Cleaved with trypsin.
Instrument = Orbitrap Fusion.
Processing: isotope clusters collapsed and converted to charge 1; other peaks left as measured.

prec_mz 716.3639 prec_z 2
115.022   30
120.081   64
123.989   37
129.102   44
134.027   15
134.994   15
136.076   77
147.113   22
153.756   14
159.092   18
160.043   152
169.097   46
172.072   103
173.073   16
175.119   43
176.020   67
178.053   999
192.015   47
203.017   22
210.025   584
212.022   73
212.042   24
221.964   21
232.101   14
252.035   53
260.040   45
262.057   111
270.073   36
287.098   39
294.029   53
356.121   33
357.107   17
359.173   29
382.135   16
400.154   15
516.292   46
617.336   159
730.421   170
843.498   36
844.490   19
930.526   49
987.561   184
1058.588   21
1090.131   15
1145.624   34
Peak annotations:
ion	m/z
y1 +R	175.119
y5	516.292
y6 +T	617.336
y7 +L	730.421
y8 +I	843.498
y9 +S	930.526
y10 +G	987.561
y11 +A	1058.588
y12 +S	1145.624
b2 +NG	172.072
b3 +D	287.098
b3-NH3	270.073
b4-H2O	356.121
b4-NH3	357.107
Likeliest peptide: NGDSAGSILTGGLNR
P(correct): 0.99
Formula: C57H98N20O23 | Calculated mass: 1430.7114 Da | Precursor error: +1.3 ppm